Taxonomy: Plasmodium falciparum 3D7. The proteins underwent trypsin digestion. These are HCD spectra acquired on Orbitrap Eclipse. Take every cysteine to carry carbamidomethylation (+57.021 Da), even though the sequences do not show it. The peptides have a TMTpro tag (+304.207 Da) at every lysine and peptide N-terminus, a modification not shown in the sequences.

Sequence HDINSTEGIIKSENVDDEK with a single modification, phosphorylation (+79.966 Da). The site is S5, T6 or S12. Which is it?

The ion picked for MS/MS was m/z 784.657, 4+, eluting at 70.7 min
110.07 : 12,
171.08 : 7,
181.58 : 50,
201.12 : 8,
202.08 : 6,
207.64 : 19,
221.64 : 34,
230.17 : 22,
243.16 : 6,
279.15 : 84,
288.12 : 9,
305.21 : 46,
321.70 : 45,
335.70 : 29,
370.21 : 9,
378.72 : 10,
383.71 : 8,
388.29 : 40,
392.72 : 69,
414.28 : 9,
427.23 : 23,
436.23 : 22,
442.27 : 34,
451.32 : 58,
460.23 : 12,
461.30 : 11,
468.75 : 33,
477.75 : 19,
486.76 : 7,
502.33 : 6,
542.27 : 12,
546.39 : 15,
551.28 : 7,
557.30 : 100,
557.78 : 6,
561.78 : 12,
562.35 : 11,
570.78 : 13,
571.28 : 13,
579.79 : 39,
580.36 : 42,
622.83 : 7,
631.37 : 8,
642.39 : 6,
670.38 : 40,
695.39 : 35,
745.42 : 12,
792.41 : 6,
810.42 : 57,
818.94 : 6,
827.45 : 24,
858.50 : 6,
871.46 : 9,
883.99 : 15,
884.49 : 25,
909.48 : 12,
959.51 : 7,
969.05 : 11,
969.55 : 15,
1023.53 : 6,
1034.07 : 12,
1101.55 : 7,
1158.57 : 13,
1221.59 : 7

So it is S12: HDINSTEGIIKS(+79.97)ENVDDEK. The observation of b6++ at 486.76, b8++ at 579.79 and b8 at 1158.57 is consistent with S12 and inconsistent with T6. Modification at S12 explains b5++ at 436.23, b8++ at 579.79 and b8 at 1158.57; modification at S5 does not.

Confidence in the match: secure, 99%
Fragment annotation: 110.07 Imm-H; 202.08 NS internal; 221.64 b1++; 279.15 b2++; 288.12 TEG internal; 305.21 tag ion; 335.70 b3++; 383.71 b4-H2O++; 392.72 b4++; 414.28 a1; 427.23 b5-H2O++; 436.23 b5++; 442.27 b1; 451.32 y1; 477.75 b6-H2O++; 486.76 b6++; 542.27 b7-H2O++; 546.39 IK internal; 551.28 b7++; 557.30 b2; 562.35 y2-H2O; 570.78 b8-H2O++; 571.28 b8-NH3++; 579.79 b8++; 580.36 y2; 642.39 a3; 670.38 b3; 695.39 y3; 792.41 y4-H2O; 810.42 y4; 827.45 y9-H3PO4++; 871.46 b5; 883.99 y10-H3PO4++; 884.49 y10-H3PO4++ isotope; 909.48 y5; 969.05 y12-H3PO4++; 969.55 y12-H3PO4++ isotope; 1023.53 y6; 1101.55 b7; 1158.57 b8; 1221.59 y8-H3PO4